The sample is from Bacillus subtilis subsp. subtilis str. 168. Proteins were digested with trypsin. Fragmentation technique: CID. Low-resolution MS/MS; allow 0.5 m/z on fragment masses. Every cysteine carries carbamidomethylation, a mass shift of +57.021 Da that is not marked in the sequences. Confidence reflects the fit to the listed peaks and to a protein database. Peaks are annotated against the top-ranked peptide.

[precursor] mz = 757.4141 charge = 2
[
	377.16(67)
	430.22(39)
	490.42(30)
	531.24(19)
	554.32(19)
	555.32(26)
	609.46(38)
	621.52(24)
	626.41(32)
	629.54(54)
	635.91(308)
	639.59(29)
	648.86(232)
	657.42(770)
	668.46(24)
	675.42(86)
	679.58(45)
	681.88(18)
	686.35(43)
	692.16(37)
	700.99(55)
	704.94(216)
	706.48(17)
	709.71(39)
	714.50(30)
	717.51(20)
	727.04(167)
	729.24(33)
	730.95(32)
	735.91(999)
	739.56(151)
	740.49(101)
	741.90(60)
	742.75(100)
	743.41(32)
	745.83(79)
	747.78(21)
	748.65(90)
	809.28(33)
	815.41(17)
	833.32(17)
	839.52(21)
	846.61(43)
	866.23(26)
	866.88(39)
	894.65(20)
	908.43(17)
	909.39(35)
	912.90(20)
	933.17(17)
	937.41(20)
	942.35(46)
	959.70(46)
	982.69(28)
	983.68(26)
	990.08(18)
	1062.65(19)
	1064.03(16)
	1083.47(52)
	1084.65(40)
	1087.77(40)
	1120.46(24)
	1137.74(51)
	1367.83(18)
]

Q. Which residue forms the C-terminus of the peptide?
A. K, lysine.

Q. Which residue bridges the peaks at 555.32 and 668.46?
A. The distance between the peaks is 113.14, which fits the residue mass of leucine or isoleucine (L/I), 113.08.

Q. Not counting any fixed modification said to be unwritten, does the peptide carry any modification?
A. Yes, this peptide carries carbamylation on K7.

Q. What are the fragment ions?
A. 377.16 (y3) | 490.42 (y4) | 555.32 (b5) | 657.42 (y11 2+) | 668.46 (b6) | 675.42 (y6) | 700.99 (y12 2+) | 748.65 (precursor-H2O 2+) | 839.52 (b7) | 846.61 (y7) | 959.70 (y8) | 1087.77 (y9) | 1137.74 (b10) | 1367.83 (b12)

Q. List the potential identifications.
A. ISPEQLK[+43.0058]NAITEK - 90%

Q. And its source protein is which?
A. Aspartate aminotransferase (aspB, P53001), residues 151 to 163.